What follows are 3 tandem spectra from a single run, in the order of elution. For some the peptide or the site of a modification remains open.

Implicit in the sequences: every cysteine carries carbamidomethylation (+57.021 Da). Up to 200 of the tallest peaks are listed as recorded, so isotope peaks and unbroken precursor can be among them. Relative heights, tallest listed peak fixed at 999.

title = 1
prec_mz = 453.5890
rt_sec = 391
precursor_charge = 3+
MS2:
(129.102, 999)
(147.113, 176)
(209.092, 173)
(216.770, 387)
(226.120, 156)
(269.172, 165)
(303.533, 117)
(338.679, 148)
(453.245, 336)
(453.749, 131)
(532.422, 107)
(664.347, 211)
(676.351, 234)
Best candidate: KKPEVTPTETTK (0.80); alternatively other (0.20)
Measured neutral mass: 1357.745 Da
Peak labels:
b2++ 129.102
y1 147.113
y6++ 338.679
y6 676.351

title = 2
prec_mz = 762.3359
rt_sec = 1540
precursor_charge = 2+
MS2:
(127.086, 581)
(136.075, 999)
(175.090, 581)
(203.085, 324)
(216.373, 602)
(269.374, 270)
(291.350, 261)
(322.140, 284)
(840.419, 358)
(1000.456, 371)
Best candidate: AMYGTCLLSCGYK (0.70); alternatively other (0.30)
Measured neutral mass: 1522.657 Da
Peak labels:
immonium Y 136.075
a2 175.090
b2 203.085
internal-YGT 322.140
y7 840.419
y8 1000.456

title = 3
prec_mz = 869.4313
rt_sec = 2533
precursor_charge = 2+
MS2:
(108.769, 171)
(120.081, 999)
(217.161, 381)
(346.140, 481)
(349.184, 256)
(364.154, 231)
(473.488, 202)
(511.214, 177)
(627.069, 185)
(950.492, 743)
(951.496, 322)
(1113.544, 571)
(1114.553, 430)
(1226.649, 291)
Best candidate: ESFFIYPIYLDSSR picked at isotope +1 (0.90)
PTMs: none; Theoretical neutral mass: 1735.8457 Da; Species: Anncaliia algerae; Measured neutral mass: 1736.848 Da (M+1 peak)
Peak labels:
immonium F 120.081
b3-H2O 346.140
y3 349.184
b3 364.154
b4 511.214
y8 950.492
y8 M+1 951.496
y9 1113.544
y9 M+1 1114.553
y10 1226.649

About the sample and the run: The sample comes from Anncaliia algerae. The study sought new polar tube proteins of the microsporidian Anncaliia algerae. Polar tubes were purified from germinated spores, and their proteins were extracted in three ways (total extract, SDS extract, and sequential SDS then DTT extract) and identified by LC-MS/MS. The enzyme used for digestion was trypsin. The instrument was Q Exactive HF, and the fragmentation method was HCD.